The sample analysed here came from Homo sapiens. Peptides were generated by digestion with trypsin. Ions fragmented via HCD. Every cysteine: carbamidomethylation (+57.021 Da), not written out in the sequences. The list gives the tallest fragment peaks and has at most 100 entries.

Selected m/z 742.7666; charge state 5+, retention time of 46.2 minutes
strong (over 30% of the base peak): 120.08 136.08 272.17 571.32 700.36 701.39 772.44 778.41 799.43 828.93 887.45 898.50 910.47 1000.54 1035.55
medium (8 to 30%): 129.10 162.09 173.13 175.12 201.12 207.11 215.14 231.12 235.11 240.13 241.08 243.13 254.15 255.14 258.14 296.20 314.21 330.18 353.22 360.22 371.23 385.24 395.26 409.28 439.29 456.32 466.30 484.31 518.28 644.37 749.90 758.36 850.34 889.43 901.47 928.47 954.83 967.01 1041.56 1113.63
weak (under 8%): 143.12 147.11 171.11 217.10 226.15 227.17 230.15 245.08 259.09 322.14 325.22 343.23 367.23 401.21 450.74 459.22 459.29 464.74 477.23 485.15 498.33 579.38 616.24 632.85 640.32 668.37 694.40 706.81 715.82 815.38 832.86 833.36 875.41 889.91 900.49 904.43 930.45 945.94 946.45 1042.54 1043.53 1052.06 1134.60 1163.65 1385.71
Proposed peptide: FSIEEEDPKMHTYGIIYTGYATKHVVEGLEPR, secure
Elemental formula: C168H253N41O52S | Error: -4.5 ppm | Backbone bonds with an ion: 21 of 31 | Protein match: Fibronectin type 3 and ankyrin repeat domains protein 1 (FANK1, Q8TC84) | Location: 47-78 | Protein's organism: Homo sapiens | Observed mass: 3708.797 Da | Residues the ladder does not order: F1-S2, I3-E4, E5-D7, P8-Y13, G28-L29
Fragment matches: Imm-F (120.08), Imm-Y (136.08), internal SI-CO (173.13), y1+ (175.12), internal SI (201.12), a2+ (207.11), internal IE-CO (215.14), b2-H2O+ (217.10), internal PK (226.15), internal II (227.17), internal TK (230.15), b2+ (235.11), internal EE-H2O (241.08), internal IE (243.13), internal ED (245.08), y2-NH3+ (255.14), internal EE (259.09), y2+ (272.17), internal TYG (322.14), b3-H2O+ (330.18), y3+ (401.21), b4-H2O+ (459.22), b4+ (477.23), y9++ (518.28), y5+ (571.32), y11++ (632.85), y12++ (668.37), y6+ (700.36), y13++ (749.90), internal PKMHTY (758.36), y14++ (778.41), y7+ (799.43), y15++ (828.93), b14++ (832.86), b14++ M+1 (833.36), b7+ (850.34), y8+ (898.50), y16-H2O++ (901.47), y16++ (910.47), b16++ (945.94), y17++ (967.01), y9+ (1035.55), y19++ (1052.06), y10+ (1163.65)
Another precursor seems to contribute: VASLLIDAGANVNVK, 2+, precursor 742.42. Ions: y1+ (147.11), b2+ (171.11), b3+ (258.14), y3+ (360.22), b4+ (371.23), y4+ (459.29), b5+ (484.31), y6+ (644.37), y7+ (701.39), y9+ (887.45), y10+ (1000.54), y11+ (1113.63)